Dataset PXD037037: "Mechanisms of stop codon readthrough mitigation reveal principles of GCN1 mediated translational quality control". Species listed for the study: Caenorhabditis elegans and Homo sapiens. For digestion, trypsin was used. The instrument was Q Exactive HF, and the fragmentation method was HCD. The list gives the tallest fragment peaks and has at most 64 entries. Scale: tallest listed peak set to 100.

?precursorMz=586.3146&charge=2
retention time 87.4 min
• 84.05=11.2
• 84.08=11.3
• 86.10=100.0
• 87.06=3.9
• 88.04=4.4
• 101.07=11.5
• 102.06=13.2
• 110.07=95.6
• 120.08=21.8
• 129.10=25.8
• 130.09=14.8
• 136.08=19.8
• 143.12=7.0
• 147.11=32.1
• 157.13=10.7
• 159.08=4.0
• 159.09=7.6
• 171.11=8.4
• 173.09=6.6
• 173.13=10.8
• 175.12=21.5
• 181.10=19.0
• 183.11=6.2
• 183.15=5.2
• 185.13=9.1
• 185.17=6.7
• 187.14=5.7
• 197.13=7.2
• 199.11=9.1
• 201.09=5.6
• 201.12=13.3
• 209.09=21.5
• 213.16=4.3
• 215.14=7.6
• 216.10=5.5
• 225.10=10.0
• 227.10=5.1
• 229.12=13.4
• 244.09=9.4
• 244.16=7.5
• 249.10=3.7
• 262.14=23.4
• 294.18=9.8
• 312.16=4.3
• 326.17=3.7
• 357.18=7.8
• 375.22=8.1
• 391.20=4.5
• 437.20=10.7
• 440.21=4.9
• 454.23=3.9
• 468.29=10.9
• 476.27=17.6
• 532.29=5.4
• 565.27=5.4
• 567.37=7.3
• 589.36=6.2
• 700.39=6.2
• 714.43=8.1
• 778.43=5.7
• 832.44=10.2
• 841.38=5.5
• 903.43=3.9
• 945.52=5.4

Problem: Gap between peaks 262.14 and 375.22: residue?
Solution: Subtraction gives 113.08, which matches the residue mass of leucine or isoleucine (L/I) (113.08).

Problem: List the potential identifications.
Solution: EPLDQITIDK, probability 0.99

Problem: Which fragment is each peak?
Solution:
86.10	imm. L/I
147.11	y1
129.10	y1-H2O
262.14	y2
209.09	b2-H2O
476.27	y4
130.09	y1-NH3
102.06	a1
101.07	imm. Q
84.08	imm. K-NH3
84.05	imm. E-H2O
437.20	b4-H2O
832.44	y7
199.11	a2
375.22	y3
357.18	int LDQ
700.39	y6-NH3
589.36	y5
565.27	b5-H2O
945.52	y8
227.10	b2
88.04	imm. D
454.23	int PLDQ
326.17	int PLD

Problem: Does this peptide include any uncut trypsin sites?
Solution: No, none.

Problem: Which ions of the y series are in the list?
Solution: y1, y2, y3, y4, y5, y7 and y8.

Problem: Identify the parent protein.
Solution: Nucleoporin_N domain-containing protein (npp-8, Q95Y15, Caenorhabditis elegans), residues 248 to 257.

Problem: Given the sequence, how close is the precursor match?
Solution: A theoretical m/z of 586.3139 puts the error at +1.2 ppm.